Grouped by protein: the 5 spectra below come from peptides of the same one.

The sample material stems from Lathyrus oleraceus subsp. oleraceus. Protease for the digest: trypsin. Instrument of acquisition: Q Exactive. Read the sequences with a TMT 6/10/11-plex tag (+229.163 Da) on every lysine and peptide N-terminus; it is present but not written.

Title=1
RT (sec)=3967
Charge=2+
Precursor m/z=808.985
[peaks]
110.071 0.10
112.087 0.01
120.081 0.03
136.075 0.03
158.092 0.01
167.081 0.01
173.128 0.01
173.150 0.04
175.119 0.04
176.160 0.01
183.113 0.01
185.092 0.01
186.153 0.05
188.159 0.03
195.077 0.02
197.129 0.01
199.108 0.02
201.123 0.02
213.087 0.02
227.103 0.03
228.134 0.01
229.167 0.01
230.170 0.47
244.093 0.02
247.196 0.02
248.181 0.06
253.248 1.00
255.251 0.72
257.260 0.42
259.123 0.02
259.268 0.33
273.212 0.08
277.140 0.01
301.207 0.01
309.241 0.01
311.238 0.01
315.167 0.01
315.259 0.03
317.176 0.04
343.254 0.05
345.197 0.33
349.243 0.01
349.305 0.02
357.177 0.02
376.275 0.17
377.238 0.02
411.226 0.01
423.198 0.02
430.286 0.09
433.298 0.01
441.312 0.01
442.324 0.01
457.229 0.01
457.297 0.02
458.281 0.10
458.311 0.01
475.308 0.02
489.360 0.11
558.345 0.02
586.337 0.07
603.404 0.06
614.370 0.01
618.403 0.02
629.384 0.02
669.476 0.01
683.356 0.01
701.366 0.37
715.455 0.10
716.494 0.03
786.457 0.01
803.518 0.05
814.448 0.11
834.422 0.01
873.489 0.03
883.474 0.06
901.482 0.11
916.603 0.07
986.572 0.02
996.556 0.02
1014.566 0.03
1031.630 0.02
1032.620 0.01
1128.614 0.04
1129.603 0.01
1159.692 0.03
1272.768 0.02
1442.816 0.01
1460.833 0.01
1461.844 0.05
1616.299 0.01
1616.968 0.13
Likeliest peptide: DIQDLSLNLK [99%]
Ion assignments: y1 (376.275), y2 (489.360), y3 (603.404), y5 (803.518), y6 (916.603), y7 (1031.630), y8 (1159.692), y9 (1272.768), b1 (345.197), b2 (458.281), b3 (586.337), b4 (701.366), b5 (814.448), b6 (901.482), b7 (1014.566), b8 (1128.614), b4-H2O (683.356), b6-H2O (883.474), b7-H2O (996.556), a2 (430.286), a3 (558.345), a5 (786.457), a6 (873.489), a7 (986.572), precursor (1616.968), int. SLN (315.167), int. IQD (357.177), tag ion (230.170)

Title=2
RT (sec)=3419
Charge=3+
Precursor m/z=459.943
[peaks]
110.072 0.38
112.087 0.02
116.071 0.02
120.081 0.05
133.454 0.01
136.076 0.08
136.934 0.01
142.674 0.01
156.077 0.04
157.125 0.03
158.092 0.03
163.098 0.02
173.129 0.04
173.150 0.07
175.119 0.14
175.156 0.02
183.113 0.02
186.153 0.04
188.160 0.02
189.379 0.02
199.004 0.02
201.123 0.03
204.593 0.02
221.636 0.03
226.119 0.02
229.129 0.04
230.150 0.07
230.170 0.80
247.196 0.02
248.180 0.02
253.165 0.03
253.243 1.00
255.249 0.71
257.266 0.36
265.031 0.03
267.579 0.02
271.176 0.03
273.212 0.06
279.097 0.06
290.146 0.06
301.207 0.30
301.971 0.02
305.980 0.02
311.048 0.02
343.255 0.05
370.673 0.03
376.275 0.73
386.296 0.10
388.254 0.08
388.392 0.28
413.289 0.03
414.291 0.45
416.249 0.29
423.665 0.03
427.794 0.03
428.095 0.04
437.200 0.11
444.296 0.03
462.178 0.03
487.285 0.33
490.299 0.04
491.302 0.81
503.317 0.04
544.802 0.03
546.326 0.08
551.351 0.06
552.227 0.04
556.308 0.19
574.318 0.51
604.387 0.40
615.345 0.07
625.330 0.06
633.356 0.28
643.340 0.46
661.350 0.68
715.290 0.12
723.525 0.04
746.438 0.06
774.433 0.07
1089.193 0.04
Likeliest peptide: WASSIIDK [99%]
Ion assignments: y1 (376.275), y2 (491.302), y3 (604.387), b1 (416.249), b2 (487.285), b3 (574.318), b4 (661.350), b5 (774.433), b3-H2O (556.308), b4-H2O (643.340), a1 (388.254), a3 (546.326), a4 (633.356), a5 (746.438), int. SI-CO (173.129), int. SI-H2O (183.113), int. SI (201.123), tag ion (230.170)

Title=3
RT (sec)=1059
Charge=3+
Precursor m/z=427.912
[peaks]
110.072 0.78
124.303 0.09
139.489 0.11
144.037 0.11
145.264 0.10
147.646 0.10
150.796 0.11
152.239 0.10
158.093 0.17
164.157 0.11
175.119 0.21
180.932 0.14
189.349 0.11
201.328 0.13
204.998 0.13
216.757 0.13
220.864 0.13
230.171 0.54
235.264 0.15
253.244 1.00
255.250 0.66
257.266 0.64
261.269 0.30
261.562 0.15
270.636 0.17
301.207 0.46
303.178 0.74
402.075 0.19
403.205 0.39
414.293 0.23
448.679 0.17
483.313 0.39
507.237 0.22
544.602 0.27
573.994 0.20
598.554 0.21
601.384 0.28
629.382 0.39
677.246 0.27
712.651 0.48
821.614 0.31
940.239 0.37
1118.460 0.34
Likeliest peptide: AISQLHNNR [99%]
Ion assignments: y1 (175.119), y3 (403.205), y4(2+) (270.636), b1 (301.207), b2 (414.293), b4 (629.382), y1-NH3 (158.093), b3-H2O (483.313), a4 (601.384), Imm-H (110.072), tag ion (230.171)

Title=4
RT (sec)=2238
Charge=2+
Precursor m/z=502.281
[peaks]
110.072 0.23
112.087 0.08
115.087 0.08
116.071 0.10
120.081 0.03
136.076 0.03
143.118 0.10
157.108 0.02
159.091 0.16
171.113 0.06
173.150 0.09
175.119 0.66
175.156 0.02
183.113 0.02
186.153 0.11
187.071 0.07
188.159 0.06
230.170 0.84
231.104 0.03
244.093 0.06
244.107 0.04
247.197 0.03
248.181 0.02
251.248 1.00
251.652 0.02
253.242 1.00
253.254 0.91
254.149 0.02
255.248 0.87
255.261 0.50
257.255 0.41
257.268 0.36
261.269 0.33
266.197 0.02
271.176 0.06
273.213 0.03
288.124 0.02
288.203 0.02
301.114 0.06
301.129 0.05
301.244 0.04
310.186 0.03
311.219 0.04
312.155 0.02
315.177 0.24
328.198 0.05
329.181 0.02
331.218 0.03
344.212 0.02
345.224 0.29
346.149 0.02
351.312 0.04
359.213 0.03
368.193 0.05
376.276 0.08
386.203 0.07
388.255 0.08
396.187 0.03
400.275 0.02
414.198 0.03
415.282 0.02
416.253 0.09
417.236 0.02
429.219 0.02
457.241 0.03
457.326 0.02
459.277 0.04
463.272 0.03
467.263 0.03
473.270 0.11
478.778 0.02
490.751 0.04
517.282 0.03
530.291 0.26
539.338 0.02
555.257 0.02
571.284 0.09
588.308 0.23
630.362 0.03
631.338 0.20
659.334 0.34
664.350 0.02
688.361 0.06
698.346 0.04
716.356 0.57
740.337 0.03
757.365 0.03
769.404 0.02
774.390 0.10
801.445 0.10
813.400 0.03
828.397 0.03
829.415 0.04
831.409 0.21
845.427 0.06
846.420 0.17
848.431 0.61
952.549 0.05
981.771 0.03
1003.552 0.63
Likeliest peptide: WGGEGLR [99%]
Ion assignments: y1 (175.119), y2 (288.203), y3 (345.224), y6 (588.308), b1 (416.253), b2 (473.270), b3 (530.291), b4 (659.334), b5 (716.356), y1-H2O (157.108), y2-NH3 (271.176), y3-NH3 (328.198), y4-NH3 (457.241), y6-NH3 (571.284), b5-H2O (698.346), a1 (388.255), a4 (631.338), a5 (688.361), precursor (1003.552), int. GGE (244.093), int. GGEG (301.114), Imm-R-NH3 (112.087), Imm-W (159.091), tag ion (230.170)

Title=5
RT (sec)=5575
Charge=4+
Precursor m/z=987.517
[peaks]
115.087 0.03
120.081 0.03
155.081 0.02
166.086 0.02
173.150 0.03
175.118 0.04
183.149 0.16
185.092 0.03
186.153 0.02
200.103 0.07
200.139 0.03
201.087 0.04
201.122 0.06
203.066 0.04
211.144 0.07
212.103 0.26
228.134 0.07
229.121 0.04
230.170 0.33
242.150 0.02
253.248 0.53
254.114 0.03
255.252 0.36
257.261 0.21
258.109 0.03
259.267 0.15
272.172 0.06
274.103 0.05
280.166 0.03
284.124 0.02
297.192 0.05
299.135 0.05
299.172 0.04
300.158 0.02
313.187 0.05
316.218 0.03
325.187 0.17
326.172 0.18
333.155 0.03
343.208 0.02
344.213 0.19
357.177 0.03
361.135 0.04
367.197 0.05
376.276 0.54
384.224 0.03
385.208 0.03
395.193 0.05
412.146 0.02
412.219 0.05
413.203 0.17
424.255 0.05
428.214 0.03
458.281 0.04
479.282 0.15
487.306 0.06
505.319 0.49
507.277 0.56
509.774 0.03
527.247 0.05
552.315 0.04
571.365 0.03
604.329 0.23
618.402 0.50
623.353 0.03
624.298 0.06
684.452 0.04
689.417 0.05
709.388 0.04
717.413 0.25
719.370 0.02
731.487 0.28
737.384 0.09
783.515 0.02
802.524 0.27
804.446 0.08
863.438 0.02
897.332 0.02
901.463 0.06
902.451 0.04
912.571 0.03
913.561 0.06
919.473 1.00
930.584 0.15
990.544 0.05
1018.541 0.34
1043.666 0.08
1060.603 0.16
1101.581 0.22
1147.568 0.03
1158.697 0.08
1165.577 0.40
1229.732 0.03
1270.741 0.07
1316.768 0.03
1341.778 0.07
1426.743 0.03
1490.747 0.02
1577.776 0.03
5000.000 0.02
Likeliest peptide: NYPLSDVM[Oxidation]PLDSPNIVQAAEGSSSADIQALLEK [99%]
Ion assignments: y1 (376.276), y2 (505.319), y3 (618.402), y4 (731.487), y5 (802.524), y6 (930.584), y7 (1043.666), y8 (1158.697), y9 (1229.732), y10 (1316.768), b1 (344.213), b2 (507.277), b3 (604.329), b4 (717.413), b5 (804.446), b6 (919.473), b7 (1018.541), b8 (1165.577), b11 (1490.747), b12 (1577.776), y2-H2O (487.306), y6-H2O (912.571), y6-NH3 (913.561), b6-H2O (901.463), b6-NH3 (902.451), b8-CH4SO (1101.581), b8-H2O (1147.568), b11-CH4SO (1426.743), a1 (316.218), a2 (479.282), a4 (689.417), a7 (990.544), int. PL-CO (183.149), int. SP (185.092), int. QA (200.103), int. NI-CO (200.139), int. AE (201.087), int. LS (201.122), int. SD (203.066), int. PL (211.144), int. PN (212.103), int. NI (228.134), int. IQ (242.150), int. AEG (258.109), int. EGS (274.103), int. SPN (299.135), int. VQA (299.172), int. ADI (300.158), int. IQA (313.187), int. PNI (325.187), int. PLD (326.172), int. DIQ (357.177), int. EGSS (361.135), int. SPNI (412.219), int. PLSD (413.203), int. PNIV (424.255), int. ADIQ (428.214), int. PNIVQ (552.315), int. PNIVQA (623.353), int. PLDSPN (624.298), tag ion (230.170)

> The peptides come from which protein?
Sucrose-phosphate synthase (KIW84_041248, A0A9D4X7K4, Pisum sativum).

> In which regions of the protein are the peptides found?
DIQDLSLNLK (703-712), WGGEGLR (881-887), WASSIIDK (893-900), AISQLHNNR (1018-1026), NYPLSDVMPLDSPNIVQAAEGSSSADIQALLEK (1027-1059).

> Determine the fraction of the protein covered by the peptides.
Residues covered: 67; residues in the protein: 1065; coverage: 6%.